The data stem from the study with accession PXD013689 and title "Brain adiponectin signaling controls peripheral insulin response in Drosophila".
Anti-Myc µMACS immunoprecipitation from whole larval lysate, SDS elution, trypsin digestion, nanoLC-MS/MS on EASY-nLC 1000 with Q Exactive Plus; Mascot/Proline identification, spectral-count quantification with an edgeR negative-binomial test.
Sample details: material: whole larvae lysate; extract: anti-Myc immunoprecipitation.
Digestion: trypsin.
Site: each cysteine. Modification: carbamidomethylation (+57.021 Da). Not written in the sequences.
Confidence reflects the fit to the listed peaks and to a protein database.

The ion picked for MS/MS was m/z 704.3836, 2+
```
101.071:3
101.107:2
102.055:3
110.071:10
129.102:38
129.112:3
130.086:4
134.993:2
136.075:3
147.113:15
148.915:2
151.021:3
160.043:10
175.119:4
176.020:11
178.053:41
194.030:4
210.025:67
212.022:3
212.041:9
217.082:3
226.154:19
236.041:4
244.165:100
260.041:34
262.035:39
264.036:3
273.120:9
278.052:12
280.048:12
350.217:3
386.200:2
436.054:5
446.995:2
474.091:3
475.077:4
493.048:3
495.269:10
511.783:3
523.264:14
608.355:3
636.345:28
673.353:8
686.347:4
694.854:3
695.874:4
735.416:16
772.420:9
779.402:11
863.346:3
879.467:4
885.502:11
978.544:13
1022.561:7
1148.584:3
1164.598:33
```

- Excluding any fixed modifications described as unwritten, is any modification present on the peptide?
  None.

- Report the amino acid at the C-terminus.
  K (lysine).

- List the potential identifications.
  TGNLHLVSGVADPK 0.99

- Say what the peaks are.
    101.11 Imm-K
  110.07 Imm-H
  129.10 y1-H2O
  130.09 y1-NH3
  147.11 y1
  226.15 y2-H2O
  244.17 y2
  273.12 b3
  350.22 int(HLV)
  386.20 b4
  495.27 a5
  511.78 y10^2
  523.26 b5
  636.35 b6
  673.35 y7
  695.87 parent-NH3^2
  735.42 b7
  772.42 y8
  879.47 b9
  885.50 y9
  978.54 b10
  1022.56 y10
  1164.60 b12